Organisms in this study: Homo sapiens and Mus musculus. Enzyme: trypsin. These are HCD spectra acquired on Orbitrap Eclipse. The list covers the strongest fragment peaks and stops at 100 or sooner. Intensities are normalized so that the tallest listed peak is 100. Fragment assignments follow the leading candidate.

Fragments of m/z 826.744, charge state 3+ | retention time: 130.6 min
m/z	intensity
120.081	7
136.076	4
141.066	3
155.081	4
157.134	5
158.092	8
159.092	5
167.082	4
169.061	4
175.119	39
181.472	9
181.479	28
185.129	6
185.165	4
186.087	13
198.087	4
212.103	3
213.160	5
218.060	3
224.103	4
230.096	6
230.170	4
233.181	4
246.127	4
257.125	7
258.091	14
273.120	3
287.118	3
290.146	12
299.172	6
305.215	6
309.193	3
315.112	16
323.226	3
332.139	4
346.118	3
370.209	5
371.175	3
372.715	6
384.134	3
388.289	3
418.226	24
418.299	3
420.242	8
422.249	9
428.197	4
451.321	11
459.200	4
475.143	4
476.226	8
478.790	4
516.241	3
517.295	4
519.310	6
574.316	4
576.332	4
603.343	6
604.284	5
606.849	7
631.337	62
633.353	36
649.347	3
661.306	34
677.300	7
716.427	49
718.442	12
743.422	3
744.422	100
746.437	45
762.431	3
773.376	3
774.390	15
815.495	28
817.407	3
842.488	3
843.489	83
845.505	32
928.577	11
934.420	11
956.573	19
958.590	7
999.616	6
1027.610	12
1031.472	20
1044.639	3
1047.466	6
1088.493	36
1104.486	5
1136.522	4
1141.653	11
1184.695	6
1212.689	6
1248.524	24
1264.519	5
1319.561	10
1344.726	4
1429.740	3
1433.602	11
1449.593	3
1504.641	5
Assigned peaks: no ion series assigned
Likeliest peptide: no confident match
Precursor neutral mass: 2477.210 Da